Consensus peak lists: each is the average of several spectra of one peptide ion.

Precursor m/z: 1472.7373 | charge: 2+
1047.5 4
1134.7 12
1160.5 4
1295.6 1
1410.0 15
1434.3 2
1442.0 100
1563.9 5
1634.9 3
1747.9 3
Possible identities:
* [iTRAQ8plex]-M[Oxidation]GINPIMM[Oxidation]SAGELESGNAGEPAK[iTRAQ8plex] (0.20)
* [iTRAQ8plex]-M[Oxidation]GINPIM[Oxidation]MSAGELESGNAGEPAK[iTRAQ8plex] (0.20)
* [iTRAQ8plex]-MGINPIM[Oxidation]M[Oxidation]SAGELESGNAGEPAK[iTRAQ8plex] (0.15)
Ions assigned (top candidate): {"y8": 1047.5, "y9": 1134.7}

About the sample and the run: Taxon: Arabidopsis thaliana. Frag. method: CID. MS2 resolution: low (0.5 m/z tolerance).